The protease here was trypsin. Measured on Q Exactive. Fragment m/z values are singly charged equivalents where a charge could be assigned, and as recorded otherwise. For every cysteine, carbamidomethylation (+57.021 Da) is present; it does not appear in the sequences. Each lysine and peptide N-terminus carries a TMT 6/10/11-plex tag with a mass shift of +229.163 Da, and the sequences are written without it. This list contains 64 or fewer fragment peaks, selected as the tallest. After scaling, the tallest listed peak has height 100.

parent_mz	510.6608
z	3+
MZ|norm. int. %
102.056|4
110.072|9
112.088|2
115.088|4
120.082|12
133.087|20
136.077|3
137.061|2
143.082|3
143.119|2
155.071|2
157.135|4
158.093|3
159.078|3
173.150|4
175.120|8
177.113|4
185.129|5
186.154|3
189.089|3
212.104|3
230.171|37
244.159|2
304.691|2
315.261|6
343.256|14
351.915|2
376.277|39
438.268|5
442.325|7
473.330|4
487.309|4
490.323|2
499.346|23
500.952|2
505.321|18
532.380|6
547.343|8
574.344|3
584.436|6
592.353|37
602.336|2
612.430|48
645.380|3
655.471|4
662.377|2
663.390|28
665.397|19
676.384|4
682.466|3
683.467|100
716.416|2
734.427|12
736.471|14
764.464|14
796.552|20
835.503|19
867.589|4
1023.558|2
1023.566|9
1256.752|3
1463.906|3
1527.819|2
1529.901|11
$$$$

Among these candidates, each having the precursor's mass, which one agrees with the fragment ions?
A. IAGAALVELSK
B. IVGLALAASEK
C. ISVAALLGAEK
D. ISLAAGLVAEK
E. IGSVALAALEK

IVGLALAASEK, labeled B. Looking at matched b and y ions, we get 2 for A, 12 for B, 3 for C, 3 for D and 4 for E.

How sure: 99%
Explained peaks: 376.277 -> y1; 505.321 -> y2; 592.353 -> y3; 663.390 -> y4; 734.427 -> y5; 343.256 -> b1; 442.325 -> b2; 499.346 -> b3; 612.430 -> b4; 683.467 -> b5; 796.552 -> b6; 867.589 -> b7; 487.309 -> y2-H2O; 244.159 -> y2-H2O 2+; 574.344 -> y3-H2O; 645.380 -> y4-H2O; 716.416 -> y5-H2O; 315.261 -> a1; 584.436 -> a4; 655.471 -> a5; 115.088 -> int. AA-CO; 143.082 -> int. AA; 157.135 -> int. LA-CO; 159.078 -> int. AS; 185.129 -> int. LA; 102.056 -> immonium E; 230.171 -> intact tag